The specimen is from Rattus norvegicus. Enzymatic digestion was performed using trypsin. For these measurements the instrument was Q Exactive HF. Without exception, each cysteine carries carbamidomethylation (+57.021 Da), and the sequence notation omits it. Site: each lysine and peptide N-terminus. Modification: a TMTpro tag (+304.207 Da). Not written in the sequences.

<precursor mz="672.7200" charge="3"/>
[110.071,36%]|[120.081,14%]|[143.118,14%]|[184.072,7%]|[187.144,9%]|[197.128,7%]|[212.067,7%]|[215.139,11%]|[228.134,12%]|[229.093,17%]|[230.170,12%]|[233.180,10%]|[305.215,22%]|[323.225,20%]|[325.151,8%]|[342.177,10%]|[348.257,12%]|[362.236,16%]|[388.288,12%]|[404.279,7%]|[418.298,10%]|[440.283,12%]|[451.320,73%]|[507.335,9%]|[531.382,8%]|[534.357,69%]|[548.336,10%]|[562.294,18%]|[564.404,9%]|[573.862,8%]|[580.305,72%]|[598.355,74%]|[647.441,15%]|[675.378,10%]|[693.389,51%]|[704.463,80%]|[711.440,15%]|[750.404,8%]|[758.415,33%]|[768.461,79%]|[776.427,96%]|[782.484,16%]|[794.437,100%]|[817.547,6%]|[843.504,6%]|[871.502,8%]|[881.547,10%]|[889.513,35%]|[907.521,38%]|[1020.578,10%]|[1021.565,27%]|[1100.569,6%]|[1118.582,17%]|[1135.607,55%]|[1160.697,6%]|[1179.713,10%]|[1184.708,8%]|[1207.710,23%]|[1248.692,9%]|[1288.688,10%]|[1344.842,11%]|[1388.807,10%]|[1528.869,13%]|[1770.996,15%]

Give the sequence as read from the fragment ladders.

Neutral mass 2015.138 Da (precursor m/z 672.7200, 3+).

For the y series, read from the C-terminus and start from water plus a proton (19.018):
y1 451.320: +432.302 = K(+304.21)
y2 598.355: +147.035 = M(+15.99)
y3 711.440: +113.085 = L/I
y4 768.461: +57.021 = G
y5 881.547: +113.086 = L/I
Last y ion to MH+: 1134.60 = a gap of unknown composition

b fragments, read from the N-terminus, starting with one proton (1.007):
b1 362.236: +361.229 = G with the terminal +304.21
b? 580.305: +218.069 = possibly A + M(+15.99), or M + S (order not shown)
b? 693.389: +113.084 = L/I
b? 794.437: +101.048 = T
b? 907.521: +113.084 = L/I
b? 1021.565: +114.044 = N
b? 1135.607: +114.042 = N
b? 1248.692: +113.085 = L/I

Result: G[gap 218.069]LTLNNLGLM(+15.99)K, incomplete where a mass is shown. L = Leu or Ile.

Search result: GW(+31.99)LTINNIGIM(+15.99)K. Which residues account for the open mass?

W(+31.99) weighs 218.069, for the gap of 218.069.
Peptide mass: 2015.137 Da (calculated).

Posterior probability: 0.90
Assigned peaks:
int LT-CO: 187.144
int LT-H2O: 197.128
int LT: 215.139
int IN: 228.134
int NN: 229.093
intact tag: 305.215
int INN: 342.177
b1+: 362.236
y1+: 451.320
y2-CH4SO+: 534.357
b2-H2O+: 562.294
b2+: 580.305
y2+: 598.355
y3-CH4SO+: 647.441
b3-H2O+: 675.378
b3+: 693.389
y4-CH4SO+: 704.463
y3+: 711.440
y4+: 768.461
b4-H2O+: 776.427
b4+: 794.437
y5-CH4SO+: 817.547
y5+: 881.547
b5-H2O+: 889.513
b5+: 907.521
b6+: 1021.565
b7-NH3+: 1118.582
b7+: 1135.607
b8+: 1248.692
b9-NH3+: 1288.688